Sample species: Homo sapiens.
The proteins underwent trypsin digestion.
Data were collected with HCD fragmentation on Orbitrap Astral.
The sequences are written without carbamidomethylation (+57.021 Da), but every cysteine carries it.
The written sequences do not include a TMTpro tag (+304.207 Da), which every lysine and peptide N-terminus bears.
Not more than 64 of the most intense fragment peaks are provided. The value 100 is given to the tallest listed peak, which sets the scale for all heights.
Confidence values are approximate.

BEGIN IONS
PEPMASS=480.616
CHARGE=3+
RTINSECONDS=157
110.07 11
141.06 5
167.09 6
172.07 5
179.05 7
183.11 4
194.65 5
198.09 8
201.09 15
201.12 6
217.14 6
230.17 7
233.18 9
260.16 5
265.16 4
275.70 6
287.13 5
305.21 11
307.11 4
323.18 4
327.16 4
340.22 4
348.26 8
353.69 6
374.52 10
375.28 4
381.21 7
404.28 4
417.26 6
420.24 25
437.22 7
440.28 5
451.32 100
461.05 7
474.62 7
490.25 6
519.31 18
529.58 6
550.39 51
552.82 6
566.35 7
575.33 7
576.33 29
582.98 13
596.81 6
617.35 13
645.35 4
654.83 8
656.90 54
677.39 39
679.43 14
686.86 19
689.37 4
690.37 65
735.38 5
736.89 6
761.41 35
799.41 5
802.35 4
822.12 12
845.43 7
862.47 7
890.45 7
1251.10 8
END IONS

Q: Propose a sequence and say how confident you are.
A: DVGNAEVK
P(correct): 99%

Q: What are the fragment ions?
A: [(172.07, "internal GN"), (201.09, "internal AE"), (275.70, "y2^2"), (305.21, "whole tag"), (340.22, "y3^2"), (420.24, "b1"), (451.32, "y1"), (474.62, "parent-H2O^3"), (519.31, "b2"), (550.39, "y2"), (576.33, "b3"), (679.43, "y3"), (690.37, "b4"), (761.41, "b5"), (890.45, "b6")]